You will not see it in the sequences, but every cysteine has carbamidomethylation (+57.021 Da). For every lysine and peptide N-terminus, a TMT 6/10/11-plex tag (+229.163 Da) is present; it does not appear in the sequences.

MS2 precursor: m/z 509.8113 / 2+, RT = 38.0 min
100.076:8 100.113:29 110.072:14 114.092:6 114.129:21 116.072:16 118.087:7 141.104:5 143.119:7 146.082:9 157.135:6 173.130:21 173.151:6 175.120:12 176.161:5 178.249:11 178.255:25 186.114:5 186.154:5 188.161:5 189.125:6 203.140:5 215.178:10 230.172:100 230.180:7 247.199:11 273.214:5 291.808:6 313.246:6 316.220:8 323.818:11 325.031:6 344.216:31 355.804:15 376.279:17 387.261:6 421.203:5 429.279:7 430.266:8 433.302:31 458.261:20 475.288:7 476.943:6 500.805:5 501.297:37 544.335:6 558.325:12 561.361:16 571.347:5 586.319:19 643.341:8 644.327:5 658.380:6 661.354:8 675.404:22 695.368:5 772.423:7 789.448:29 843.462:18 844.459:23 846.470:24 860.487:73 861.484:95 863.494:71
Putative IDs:
#1 GGNGAGK, 0.85
Precursor error: +10.6 ppm
Backbone bonds with an ion: 4 of 6
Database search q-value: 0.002
Measured neutral mass: 1017.608 Da
Cleavage: one end was not made by the enzyme
Stretches of unproven order: G1-G2, G4-A5
Fragment assignments:
100.076 8 n/a
100.113 29 n/a
110.072 14 n/a
114.092 6 n/a
114.129 21 n/a
116.072 16 n/a
118.087 7 n/a
141.104 5 n/a
143.119 7 n/a
146.082 9 n/a
157.135 6 n/a
173.130 21 n/a
173.151 6 n/a
175.120 12 n/a
176.161 5 n/a
178.249 11 n/a
178.255 25 n/a
186.114 5 n/a
186.154 5 n/a
188.161 5 n/a
189.125 6 n/a
203.140 5 n/a
215.178 10 n/a
230.172 100 whole tag
230.180 7 n/a
247.199 11 n/a
273.214 5 n/a
291.808 6 n/a
313.246 6 n/a
316.220 8 a2
323.818 11 n/a
325.031 6 n/a
344.216 31 b2
355.804 15 n/a
376.279 17 y1
387.261 6 n/a
421.203 5 n/a
429.279 7 n/a
430.266 8 a3
433.302 31 y2
458.261 20 b3
475.288 7 n/a
476.943 6 n/a
500.805 5 parent-H2O++
501.297 37 parent-NH3++
544.335 6 y4-NH3
558.325 12 a5
561.361 16 y4
571.347 5 n/a
586.319 19 b5
643.341 8 b6
644.327 5 n/a
658.380 6 y5-NH3
661.354 8 n/a
675.404 22 y5
695.368 5 n/a
772.423 7 n/a
789.448 29 n/a
843.462 18 n/a
844.459 23 n/a
846.470 24 n/a
860.487 73 n/a
861.484 95 n/a
863.494 71 n/a

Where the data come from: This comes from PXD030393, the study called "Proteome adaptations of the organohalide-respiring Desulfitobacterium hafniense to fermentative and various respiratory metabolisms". The sample under study is from Desulfitobacterium hafniense DCB-2. The sample: strain: DCB-2; material: cells; extract: OFF-Gel peptide fraction; fraction: 12. The enzyme used for digestion was trypsin. MS instrument: Orbitrap Fusion Lumos | fragmentation: HCD.